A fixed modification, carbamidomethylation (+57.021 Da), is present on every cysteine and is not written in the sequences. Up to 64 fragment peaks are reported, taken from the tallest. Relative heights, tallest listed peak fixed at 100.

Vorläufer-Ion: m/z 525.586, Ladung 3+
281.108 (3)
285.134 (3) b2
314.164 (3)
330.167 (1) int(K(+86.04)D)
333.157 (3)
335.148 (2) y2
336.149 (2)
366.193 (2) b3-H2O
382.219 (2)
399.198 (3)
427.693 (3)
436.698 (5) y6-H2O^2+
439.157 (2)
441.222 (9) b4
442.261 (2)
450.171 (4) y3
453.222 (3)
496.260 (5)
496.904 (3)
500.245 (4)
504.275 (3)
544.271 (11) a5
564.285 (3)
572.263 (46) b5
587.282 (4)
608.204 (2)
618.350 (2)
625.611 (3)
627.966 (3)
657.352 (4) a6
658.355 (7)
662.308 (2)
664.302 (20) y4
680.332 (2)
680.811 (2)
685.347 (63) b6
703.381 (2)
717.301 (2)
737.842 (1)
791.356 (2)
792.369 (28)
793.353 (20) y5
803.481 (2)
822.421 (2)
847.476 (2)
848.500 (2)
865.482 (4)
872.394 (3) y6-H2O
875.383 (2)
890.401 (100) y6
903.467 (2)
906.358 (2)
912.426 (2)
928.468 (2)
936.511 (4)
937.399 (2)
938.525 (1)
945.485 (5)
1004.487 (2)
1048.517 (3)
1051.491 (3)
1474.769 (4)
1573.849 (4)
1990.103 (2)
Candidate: HFVGMLPEK(+86.04)DCR
Confidence in the match: 0.90
Other contenders: none in contention
Modifications: hydroxyisobutyrylation on K9
Formula: C68H107N19O20S2
Calculated mass: 1573.7381 Da
Bonds covered: 8 of 11
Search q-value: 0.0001
Source protein: Destrin (Dstn, Q9R0P5)
Location: 70-81
Protein's organism: Mus musculus
Order not fixed by the main ion series: H1-F2, V3-G4, C11-R12

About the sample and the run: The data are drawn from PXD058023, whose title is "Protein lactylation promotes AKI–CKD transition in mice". Derived from Mus musculus. Experimental condition: material: kidney. Digested with trypsin. Spectra were acquired on timsTOF Pro. Multiply charged fragments may be listed at their singly charged m/z, since the data were charge-deconvoluted.